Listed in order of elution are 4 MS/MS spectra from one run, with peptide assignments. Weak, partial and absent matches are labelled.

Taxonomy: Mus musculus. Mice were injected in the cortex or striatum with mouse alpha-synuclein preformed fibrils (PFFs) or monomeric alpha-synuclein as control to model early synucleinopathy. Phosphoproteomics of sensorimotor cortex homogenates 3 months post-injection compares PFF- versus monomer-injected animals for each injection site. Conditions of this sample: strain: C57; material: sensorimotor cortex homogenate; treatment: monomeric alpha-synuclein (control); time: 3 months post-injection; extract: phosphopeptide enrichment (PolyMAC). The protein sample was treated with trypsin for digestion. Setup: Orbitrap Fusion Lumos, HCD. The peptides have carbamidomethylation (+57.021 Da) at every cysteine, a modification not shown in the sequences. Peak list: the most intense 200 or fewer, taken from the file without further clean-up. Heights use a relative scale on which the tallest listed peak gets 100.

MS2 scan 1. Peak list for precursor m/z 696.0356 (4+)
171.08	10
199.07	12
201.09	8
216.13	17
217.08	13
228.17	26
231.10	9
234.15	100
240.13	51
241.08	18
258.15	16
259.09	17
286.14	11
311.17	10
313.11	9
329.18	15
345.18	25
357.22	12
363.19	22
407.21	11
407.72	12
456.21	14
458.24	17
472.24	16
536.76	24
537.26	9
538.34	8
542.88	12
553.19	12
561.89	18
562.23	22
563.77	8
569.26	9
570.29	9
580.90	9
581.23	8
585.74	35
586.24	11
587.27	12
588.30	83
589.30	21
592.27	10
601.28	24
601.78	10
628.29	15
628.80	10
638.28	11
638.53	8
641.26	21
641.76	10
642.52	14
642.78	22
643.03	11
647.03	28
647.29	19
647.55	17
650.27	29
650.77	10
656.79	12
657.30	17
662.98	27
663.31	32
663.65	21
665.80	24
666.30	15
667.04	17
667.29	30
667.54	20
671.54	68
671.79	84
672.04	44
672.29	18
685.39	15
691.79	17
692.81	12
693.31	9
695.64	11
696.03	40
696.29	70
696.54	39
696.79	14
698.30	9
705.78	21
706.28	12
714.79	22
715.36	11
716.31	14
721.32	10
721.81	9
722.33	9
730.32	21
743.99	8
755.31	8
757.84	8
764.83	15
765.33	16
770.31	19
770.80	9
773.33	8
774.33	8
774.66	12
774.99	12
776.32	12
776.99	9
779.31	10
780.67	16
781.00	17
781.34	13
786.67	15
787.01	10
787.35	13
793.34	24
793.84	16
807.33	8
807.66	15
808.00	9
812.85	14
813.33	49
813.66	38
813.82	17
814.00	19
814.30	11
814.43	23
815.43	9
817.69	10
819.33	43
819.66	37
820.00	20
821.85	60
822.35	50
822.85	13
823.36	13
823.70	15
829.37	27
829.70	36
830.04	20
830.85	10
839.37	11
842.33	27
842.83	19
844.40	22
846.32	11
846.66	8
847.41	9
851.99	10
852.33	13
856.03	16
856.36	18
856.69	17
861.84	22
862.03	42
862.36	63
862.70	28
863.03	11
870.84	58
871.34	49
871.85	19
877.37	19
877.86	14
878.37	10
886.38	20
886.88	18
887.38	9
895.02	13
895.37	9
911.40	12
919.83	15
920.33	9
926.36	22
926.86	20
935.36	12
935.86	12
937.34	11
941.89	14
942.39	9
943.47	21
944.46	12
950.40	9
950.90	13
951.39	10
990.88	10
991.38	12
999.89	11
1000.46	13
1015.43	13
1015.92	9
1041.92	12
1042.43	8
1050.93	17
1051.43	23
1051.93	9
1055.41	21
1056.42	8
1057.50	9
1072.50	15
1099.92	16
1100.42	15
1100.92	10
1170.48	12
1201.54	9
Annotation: none
Proposed peptide: unknown

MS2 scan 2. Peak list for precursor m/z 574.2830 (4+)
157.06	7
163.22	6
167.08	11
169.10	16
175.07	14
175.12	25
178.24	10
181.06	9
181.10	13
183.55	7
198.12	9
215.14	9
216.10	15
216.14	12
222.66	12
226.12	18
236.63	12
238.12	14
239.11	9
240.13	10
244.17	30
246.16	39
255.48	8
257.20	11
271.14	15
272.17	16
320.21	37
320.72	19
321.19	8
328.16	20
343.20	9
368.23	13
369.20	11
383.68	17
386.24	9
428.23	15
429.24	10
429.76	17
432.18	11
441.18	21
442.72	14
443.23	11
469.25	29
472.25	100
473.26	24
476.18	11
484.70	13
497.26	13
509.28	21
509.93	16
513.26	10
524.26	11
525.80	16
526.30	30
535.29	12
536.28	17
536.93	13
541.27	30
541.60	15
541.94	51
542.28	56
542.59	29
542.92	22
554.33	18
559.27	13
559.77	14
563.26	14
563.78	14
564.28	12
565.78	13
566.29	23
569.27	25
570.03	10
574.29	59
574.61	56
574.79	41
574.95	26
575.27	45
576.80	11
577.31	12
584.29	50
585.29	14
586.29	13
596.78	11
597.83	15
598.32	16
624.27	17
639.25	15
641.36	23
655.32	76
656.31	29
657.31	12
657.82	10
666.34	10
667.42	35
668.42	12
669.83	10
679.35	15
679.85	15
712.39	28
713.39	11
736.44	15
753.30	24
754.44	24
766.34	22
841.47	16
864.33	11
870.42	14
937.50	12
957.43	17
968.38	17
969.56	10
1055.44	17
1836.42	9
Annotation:
175.12	y1
369.20	y3
497.26	y4
584.29	y5
712.39	y6
937.50	y8
469.25	y8 2+
525.80	y9 2+
597.83	y11 2+
679.35	y12 2+
566.29	y15 3+
441.18	b4
175.07	a2
526.30	y9 2+ iso1
585.29	y5 iso1
679.85	y12 2+ iso1
713.39	y6 iso1
Proposed peptide: DSHTRTTHYGSLPQKSQHGR at M+1 [secure]

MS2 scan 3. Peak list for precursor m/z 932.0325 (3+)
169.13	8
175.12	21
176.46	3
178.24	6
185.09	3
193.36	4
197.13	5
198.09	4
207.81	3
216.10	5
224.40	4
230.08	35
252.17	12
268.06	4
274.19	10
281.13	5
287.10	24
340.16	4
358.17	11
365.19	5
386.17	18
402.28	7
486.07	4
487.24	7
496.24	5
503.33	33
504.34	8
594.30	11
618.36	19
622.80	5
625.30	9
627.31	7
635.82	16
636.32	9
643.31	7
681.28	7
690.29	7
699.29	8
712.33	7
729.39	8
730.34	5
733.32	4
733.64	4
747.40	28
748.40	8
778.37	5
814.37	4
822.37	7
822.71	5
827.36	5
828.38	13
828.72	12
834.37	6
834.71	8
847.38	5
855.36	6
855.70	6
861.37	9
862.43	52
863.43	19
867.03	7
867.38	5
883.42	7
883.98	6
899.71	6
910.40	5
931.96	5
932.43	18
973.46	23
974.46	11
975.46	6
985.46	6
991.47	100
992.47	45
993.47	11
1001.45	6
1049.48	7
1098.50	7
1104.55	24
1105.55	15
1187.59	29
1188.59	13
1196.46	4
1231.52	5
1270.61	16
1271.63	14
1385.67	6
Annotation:
175.12	y1
274.19	y2
402.28	y3
503.33	y4
252.17	y4 2+
618.36	y5
747.40	y6
862.43	y7
991.47	y8
496.24	y8 2+
1104.55	y9
230.08	b2
287.10	b3
386.17	b4
643.31	b6
730.34	b7
729.39	y6-H2O
365.19	y6-H2O 2+
973.46	y8-H2O
487.24	y8-H2O 2+
1187.59	y10-H3PO4
594.30	y10-H3PO4 2+
625.30	b6-H2O
712.33	b7-H2O
1196.46	b11-H3PO4
358.17	a4
198.09	internal TN-H2O
216.10	internal TN
504.34	y4 iso1
748.40	y6 iso1
863.43	y7 iso1
974.46	y8-H2O iso1
975.46	y8-H2O iso2
992.47	y8 iso1
993.47	y8 iso2
1105.55	y9 iso1
1188.59	y10-H3PO4 iso1
Proposed peptide: NDGVKESS[+79.9663]ES[+79.9663]TNTT[+79.9663]IEDEDTKVR [outside chance] or NDGVKESS[+79.9663]EST[+79.9663]NTT[+79.9663]IEDEDTKVR [outside chance] or NDGVKESSES[+79.9663]T[+79.9663]NTT[+79.9663]IEDEDTKVR [outside chance] or NDGVKES[+79.9663]S[+79.9663]ESTNTT[+79.9663]IEDEDTKVR [outside chance]
These differ only in where the modification sits.

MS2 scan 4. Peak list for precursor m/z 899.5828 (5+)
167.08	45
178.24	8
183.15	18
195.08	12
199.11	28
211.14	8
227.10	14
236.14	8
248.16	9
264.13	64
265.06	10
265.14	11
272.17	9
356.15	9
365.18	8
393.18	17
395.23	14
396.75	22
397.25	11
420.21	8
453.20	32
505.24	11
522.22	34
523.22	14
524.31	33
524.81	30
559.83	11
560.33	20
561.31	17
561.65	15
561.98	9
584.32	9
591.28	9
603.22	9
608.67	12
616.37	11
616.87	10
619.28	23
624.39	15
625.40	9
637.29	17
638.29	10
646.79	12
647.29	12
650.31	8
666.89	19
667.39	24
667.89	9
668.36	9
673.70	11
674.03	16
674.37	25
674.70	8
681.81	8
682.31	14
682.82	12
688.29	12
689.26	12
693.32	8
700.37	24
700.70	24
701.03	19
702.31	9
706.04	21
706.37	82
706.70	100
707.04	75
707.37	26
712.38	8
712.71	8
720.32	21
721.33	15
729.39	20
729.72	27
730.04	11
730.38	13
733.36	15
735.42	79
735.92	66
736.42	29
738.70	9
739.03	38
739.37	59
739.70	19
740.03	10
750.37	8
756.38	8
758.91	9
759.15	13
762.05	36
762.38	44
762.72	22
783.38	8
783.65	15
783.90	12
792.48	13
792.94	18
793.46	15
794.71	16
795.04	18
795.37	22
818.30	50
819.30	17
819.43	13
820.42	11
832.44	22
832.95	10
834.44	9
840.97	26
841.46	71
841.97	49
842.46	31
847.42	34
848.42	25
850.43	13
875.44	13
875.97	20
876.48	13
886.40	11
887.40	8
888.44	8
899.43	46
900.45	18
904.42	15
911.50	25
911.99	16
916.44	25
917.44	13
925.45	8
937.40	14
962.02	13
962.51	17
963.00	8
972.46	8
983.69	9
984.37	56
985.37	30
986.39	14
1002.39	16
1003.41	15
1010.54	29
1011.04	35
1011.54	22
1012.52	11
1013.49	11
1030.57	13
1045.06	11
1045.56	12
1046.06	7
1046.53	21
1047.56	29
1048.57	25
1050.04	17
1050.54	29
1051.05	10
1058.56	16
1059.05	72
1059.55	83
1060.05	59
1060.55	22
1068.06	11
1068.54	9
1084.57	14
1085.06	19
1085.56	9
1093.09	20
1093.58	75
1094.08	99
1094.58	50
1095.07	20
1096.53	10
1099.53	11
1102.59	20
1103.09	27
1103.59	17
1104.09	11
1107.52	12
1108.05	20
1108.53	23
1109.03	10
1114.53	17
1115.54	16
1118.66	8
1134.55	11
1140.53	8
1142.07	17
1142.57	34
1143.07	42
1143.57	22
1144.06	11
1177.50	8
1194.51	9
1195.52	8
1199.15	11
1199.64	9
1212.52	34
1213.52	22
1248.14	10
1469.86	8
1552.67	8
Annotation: none
Proposed peptide: unassigned